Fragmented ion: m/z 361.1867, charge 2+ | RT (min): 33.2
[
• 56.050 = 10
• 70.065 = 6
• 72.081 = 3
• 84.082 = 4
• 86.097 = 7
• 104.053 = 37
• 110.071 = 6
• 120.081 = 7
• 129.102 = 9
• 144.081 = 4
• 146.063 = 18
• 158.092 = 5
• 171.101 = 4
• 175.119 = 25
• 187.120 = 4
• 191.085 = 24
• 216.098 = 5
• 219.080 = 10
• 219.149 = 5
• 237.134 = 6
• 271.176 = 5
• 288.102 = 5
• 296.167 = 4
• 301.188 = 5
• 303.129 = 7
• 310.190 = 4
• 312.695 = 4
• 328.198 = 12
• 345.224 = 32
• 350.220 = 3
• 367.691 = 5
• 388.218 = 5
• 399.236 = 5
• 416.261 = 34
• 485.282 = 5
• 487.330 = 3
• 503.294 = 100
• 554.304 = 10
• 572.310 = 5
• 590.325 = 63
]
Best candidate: MSSAGIR (high, 99%)
Chemical formula: C28H52N10O10S
Monoisotopic mass: 720.3589 Da
Mass error: -0.0 ppm
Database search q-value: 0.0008
From protein: Dentin matrix acidic phosphoprotein 1 (Dmp1, O55188)
Taxon: Mus musculus
Neutral mass: 720.359 Da
Fragment annotation:
imm L/I	86.097
imm M	104.053
y1-NH3	158.092
y1	175.119
a2	191.085
int SAG	216.098
b2	219.080
y2-NH3	271.176
b3-H2O	288.102
int SSAG	303.129
y3-NH3	328.198
y3	345.224
y4-NH3	399.236
y4	416.261
y5-H2O	485.282
y5	503.294
y6-H2O	572.310
y6	590.325

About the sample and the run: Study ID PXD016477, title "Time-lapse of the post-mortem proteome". The sample was prepared from Mus musculus. Conditions of this sample: strain: CBB6F1; material: mandible (dentary); genotype: wild type; treatment: post-mortem at 21 °C; time: 24 h post-mortem. The protease here was trypsin. MS/MS acquired on Q Exactive.